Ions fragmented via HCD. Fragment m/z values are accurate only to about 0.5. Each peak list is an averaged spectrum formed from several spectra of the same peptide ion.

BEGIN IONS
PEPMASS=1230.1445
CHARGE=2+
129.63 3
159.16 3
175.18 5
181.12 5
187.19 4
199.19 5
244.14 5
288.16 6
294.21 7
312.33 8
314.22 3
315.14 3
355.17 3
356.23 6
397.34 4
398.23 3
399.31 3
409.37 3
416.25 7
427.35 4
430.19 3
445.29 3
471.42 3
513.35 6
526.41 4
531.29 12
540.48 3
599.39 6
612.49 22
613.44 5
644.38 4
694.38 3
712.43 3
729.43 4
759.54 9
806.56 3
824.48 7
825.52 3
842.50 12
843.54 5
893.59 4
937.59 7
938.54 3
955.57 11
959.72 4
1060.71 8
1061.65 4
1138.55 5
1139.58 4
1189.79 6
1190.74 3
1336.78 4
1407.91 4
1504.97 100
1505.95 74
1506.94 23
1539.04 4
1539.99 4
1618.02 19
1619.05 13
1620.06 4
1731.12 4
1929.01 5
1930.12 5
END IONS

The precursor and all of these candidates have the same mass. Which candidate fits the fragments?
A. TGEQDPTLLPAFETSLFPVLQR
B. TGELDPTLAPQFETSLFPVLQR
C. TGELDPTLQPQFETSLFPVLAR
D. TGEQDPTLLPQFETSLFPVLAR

A. Totals of matched b and y ions: 19 for A, 11 for B, 7 for C and 13 for D.

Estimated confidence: 99%
Ions assigned:
| m/z | ion |
|---|---|
| 159.16 | b2 |
| 175.18 | y1 |
| 288.16 | b3 |
| 416.25 | b4 |
| 513.35 | b5-H2O |
| 531.29 | b5 |
| 612.49 | y5 |
| 613.44 | y5 M+1 |
| 712.43 | b7-NH3 |
| 729.43 | b7 |
| 759.54 | y6 |
| 824.48 | b8-H2O |
| 842.50 | b8 |
| 843.54 | b8 M+1 |
| 937.59 | b9-H2O |
| 955.57 | b9 |
| 959.72 | y8 |
| 1060.71 | y9 |
| 1061.65 | y9 M+1 |
| 1189.79 | y10 |
| 1190.74 | y10 M+1 |
| 1336.78 | y11 |
| 1407.91 | y12 |
| 1504.97 | y13 |
| 1505.95 | y13 M+1 |
| 1618.02 | y14 |
| 1619.05 | y14 M+1 |
| 1731.12 | y15 |